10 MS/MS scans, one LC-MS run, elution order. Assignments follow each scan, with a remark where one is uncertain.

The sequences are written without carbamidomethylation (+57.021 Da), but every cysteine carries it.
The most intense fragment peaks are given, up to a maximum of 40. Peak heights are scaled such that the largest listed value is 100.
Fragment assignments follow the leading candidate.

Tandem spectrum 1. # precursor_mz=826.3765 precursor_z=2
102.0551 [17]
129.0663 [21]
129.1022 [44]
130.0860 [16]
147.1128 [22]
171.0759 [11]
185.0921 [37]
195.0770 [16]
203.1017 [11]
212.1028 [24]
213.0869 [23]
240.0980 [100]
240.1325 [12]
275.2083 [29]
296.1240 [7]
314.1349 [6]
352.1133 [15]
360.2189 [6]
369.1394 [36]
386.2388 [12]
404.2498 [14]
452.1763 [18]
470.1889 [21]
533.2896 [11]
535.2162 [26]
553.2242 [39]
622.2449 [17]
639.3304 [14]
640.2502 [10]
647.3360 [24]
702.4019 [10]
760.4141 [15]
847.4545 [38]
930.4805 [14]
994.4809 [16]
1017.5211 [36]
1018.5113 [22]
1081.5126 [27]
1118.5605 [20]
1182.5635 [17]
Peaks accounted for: y1 = 147.1128 | y2 = 275.2083 | y3 = 404.2498 | y4 = 533.2896 | y5 = 647.3360 | y6 = 760.4141 | y7 = 847.4545 | y8 = 994.4809 | y9 = 1081.5126 | y10 = 1182.5635 | b2 = 240.0980 | b3 = 369.1394 | b4 = 470.1889 | y1-18 = 129.1022 | y1-17 = 130.0860 | y3-18 = 386.2388 | y9-64 = 1017.5211 | y10-64 = 1118.5605 | b3-17 = 352.1133 | b4-18 = 452.1763 | b5-18 = 553.2242 | b6-18 = 640.2502 | a2 = 212.1028 | int TT-18 = 185.0921 | int TT = 203.1017 | Imm-E = 102.0551
Call: [Gln->pyro-Glu]-QQETTSM[Oxidation]SLNEEKK
Estimated probability: 99%

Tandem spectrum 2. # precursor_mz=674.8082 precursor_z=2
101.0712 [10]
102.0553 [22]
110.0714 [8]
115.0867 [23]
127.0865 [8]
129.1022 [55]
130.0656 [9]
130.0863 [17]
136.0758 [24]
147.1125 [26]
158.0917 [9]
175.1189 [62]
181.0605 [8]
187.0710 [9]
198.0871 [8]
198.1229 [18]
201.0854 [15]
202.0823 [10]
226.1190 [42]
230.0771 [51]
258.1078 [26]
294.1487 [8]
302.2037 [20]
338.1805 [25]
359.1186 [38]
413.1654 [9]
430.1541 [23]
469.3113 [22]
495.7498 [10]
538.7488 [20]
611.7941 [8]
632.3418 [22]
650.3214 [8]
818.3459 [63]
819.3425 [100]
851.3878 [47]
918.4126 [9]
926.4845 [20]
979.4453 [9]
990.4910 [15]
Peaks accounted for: y1 = 147.1125 | y2 = 294.1487 | y9 = 990.4910 | y9^2+ = 495.7498 | b2 = 230.0771 | b3 = 359.1186 | y1-18 = 129.1022 | y1-17 = 130.0863 | y6-18 = 632.3418 | a2 = 202.0823 | Imm-Q = 101.0712 | Imm-E = 102.0553
Call: NDEPQDGSVLM[Oxidation]K
Estimated probability: 90%

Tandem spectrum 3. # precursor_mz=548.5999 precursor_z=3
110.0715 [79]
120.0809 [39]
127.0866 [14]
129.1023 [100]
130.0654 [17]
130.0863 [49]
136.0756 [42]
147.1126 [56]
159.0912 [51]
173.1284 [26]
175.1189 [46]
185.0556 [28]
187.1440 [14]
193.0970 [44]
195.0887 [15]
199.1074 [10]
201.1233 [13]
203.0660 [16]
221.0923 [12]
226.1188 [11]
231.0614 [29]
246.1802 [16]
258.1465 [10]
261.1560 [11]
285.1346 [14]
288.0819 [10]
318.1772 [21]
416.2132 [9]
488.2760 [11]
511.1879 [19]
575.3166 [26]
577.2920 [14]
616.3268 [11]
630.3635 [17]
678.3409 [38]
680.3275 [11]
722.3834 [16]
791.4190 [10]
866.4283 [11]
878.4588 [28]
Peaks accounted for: y1 = 147.1126 | y2 = 246.1802 | y5 = 630.3635 | b2 = 195.0887 | b6 = 511.1879 | y1-18 = 129.1023 | y1-17 = 130.0863 | Imm-H = 110.0715 | Imm-W = 159.0912
Call: HGGSGDM[Oxidation]LKDPTWVK
Estimated probability: 90%

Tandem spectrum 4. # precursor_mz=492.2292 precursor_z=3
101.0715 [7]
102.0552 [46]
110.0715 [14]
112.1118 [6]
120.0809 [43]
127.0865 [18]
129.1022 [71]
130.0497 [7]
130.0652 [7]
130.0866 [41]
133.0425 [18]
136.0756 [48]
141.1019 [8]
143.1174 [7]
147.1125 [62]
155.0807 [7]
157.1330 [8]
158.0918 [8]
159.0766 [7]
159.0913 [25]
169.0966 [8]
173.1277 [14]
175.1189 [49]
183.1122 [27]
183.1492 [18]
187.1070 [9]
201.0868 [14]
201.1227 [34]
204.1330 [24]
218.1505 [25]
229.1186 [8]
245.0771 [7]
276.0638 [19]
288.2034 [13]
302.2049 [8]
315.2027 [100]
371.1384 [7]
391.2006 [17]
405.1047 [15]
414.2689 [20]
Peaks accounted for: y1 = 147.1125 | y2 = 218.1505 | y3 = 315.2027 | y4 = 414.2689 | b2 = 229.1186 | y1-18 = 129.1022 | y1-17 = 130.0866 | b3-18 = 371.1384 | a1 = 102.0552 | a2 = 201.1227 | int CDE = 405.1047 | Imm-C(cam) = 133.0425
Call: EVCDEAEEVVPAK
Estimated probability: 90%

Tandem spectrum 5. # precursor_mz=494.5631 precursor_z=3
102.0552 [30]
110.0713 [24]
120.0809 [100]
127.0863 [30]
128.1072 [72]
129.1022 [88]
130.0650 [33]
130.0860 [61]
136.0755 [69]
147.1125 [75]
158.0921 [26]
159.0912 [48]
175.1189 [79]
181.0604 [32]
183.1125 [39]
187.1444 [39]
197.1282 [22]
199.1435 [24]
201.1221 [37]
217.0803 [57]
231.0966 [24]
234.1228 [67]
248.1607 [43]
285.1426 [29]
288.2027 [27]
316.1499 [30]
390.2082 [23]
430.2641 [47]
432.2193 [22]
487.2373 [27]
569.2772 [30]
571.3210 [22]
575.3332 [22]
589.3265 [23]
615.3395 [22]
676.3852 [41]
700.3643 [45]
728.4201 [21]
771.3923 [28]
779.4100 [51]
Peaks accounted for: y1 = 175.1189 | y4 = 432.2193 | y5 = 569.2772 | y5^2+ = 285.1426 | y7 = 779.4100 | y7^2+ = 390.2082 | y1-17 = 158.0921 | a2 = 217.0803 | Imm-E = 102.0552 | Imm-H = 110.0713 | Imm-W = 159.0912
Call: DENGWTPLHEGAR
Estimated probability: 90%

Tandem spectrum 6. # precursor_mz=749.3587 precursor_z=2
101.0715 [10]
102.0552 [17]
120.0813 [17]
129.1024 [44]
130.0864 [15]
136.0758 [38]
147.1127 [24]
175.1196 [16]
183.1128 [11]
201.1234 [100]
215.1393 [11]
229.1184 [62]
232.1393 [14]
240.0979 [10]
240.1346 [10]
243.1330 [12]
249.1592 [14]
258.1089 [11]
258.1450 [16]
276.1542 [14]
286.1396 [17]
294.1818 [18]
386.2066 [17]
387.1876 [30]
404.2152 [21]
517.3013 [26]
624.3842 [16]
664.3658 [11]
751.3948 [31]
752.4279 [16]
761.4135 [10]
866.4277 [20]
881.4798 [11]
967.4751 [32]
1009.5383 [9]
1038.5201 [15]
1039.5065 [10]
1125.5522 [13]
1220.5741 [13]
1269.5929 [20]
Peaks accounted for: y1 = 147.1127 | y2 = 276.1542 | y3 = 404.2152 | y4 = 517.3013 | y5 = 664.3658 | y6 = 751.3948 | y7 = 866.4277 | y8 = 967.4751 | y9 = 1038.5201 | y10 = 1125.5522 | y12 = 1269.5929 | b2 = 229.1184 | b3 = 286.1396 | y1-18 = 129.1024 | y1-17 = 130.0864 | y3-18 = 386.2066 | y3-17 = 387.1876 | a2 = 201.1234 | a3 = 258.1450 | int QE-18 = 240.0979 | int QE = 258.1089 | Imm-Q = 101.0715 | Imm-E = 102.0552 | Imm-F = 120.0813
Call: VEGSSATDSFLQEK
Estimated probability: 99%

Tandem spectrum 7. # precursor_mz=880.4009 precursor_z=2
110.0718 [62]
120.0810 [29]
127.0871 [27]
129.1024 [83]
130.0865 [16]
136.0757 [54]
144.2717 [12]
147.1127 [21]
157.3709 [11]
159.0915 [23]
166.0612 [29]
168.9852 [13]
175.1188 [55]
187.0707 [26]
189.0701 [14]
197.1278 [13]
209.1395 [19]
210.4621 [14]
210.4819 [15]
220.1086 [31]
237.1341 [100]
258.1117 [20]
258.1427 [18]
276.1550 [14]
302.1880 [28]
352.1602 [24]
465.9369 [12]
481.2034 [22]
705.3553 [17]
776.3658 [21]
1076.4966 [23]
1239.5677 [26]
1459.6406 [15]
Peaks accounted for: y1 = 147.1127 | y2 = 276.1550 | b2 = 237.1341 | b3 = 352.1602 | b4 = 481.2034 | y1-18 = 129.1024 | y1-17 = 130.0865 | y2-18 = 258.1427 | a2 = 209.1395 | Imm-H = 110.0718 | Imm-W = 159.0915
Call: VHDEVM[Oxidation]SGLNAWEEK
Estimated probability: 90%

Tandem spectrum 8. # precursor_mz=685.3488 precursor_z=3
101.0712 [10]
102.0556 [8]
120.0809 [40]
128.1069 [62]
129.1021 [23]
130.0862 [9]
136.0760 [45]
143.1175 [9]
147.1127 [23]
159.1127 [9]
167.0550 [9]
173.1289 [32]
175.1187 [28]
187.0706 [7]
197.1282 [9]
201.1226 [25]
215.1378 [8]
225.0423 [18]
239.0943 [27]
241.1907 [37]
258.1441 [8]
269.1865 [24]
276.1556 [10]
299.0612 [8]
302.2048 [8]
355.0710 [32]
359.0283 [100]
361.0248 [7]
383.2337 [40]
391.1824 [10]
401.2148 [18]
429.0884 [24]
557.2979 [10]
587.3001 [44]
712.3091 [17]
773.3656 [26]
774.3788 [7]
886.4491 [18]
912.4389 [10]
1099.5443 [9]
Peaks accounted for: y1 = 147.1127 | y2 = 276.1556 | y3 = 391.1824 | y6 = 712.3091 | y8 = 912.4389 | b2 = 201.1226 | y1-18 = 129.1021 | y1-17 = 130.0862 | y2-18 = 258.1441 | a2 = 173.1289 | Imm-Q = 101.0712 | Imm-E = 102.0556 | Imm-Y = 136.0760
Call: SLQSSQIGEIVTVASYDEK
Estimated probability: 90%

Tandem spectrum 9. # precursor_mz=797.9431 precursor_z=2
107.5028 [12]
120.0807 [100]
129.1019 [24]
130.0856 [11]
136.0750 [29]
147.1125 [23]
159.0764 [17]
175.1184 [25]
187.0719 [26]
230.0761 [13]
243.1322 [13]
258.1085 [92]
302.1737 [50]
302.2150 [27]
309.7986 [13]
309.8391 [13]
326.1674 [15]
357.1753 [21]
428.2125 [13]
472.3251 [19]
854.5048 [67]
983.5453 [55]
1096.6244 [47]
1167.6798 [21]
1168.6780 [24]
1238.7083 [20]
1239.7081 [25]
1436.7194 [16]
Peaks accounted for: y1 = 175.1184 | y4 = 472.3251 | y8 = 854.5048 | y9 = 983.5453 | y10 = 1096.6244 | y11 = 1167.6798 | y12 = 1238.7083 | b2 = 187.0719 | b3 = 258.1085 | b4 = 357.1753 | b5 = 428.2125 | a2 = 159.0764 | int IE = 243.1322 | int EPV = 326.1674 | y11 M+1 = 1168.6780 | y12 M+1 = 1239.7081
Call: DAAVAAIEPVADILAR
Estimated probability: 99%

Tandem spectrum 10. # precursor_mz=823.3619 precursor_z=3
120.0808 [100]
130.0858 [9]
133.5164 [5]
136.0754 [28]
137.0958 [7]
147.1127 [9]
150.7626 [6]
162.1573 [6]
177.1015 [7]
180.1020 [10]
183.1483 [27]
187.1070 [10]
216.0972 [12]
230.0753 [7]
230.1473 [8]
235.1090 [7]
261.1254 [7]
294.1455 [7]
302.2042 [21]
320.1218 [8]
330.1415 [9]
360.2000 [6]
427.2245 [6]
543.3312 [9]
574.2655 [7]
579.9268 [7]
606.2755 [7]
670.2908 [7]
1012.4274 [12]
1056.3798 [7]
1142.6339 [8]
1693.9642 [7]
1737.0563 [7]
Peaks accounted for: y1 = 147.1127 | y2 = 294.1455 | y5 = 670.2908 | b2 = 216.0972 | b4 = 330.1415 | y1-17 = 130.0858 | b6-18 = 574.2655 | int DN = 230.0753 | int FS = 235.1090 | int GFD = 320.1218 | Imm-F = 120.0808 | Imm-Y = 136.0754
Call: NTGGYVGDVGFDPLGFSDNFDM[Oxidation]K
Estimated probability: 60%

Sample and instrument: The sample under study is from Phaeodactylum tricornutum. 20 µg protein stacked in NuPAGE gel, in-gel trypsin digestion, tip-based strong cation exchange into 4 fractions, C18 desalting; nanoLC (Reprosil C18, 140 min gradient) on Q Exactive HF, data-dependent MS/MS. Proteins were proteolysed with trypsin. The spectra come from Q Exactive HF, and fragmentation was by HCD.